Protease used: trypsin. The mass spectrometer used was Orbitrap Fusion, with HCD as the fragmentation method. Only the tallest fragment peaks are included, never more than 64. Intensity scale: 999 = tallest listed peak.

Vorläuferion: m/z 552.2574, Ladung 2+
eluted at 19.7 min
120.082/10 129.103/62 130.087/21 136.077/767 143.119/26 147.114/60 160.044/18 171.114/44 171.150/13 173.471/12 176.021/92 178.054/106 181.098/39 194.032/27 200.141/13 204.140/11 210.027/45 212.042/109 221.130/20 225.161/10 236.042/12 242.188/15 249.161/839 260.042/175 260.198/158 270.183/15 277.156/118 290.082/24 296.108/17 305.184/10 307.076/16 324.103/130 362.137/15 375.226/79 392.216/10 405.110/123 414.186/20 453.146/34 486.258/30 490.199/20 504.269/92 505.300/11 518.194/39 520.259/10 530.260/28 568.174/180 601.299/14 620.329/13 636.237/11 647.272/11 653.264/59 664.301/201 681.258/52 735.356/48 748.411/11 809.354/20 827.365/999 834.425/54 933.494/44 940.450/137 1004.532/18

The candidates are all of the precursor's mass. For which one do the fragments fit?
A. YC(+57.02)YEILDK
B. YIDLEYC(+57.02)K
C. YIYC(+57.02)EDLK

C

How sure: very strong
Peaks accounted for: [(129.103, "y1-H2O"), (130.087, "y1-NH3"), (136.077, "immonium Y"), (147.114, "y1"), (242.188, "y2-H2O"), (249.161, "a2"), (260.198, "y2"), (277.156, "b2"), (290.082, "internal-C(+57.02)E"), (296.108, "internal-YC(+57.02)-CO"), (324.103, "internal-YC(+57.02)"), (375.226, "y3"), (405.110, "internal-C(+57.02)ED"), (414.186, "y6²⁺"), (453.146, "internal-YC(+57.02)E"), (486.258, "y4-H2O"), (504.269, "y4"), (518.194, "internal-C(+57.02)EDL"), (568.174, "internal-YC(+57.02)ED"), (647.272, "y5-NH3"), (664.301, "y5"), (809.354, "y6-H2O"), (827.365, "y6"), (940.450, "y7")]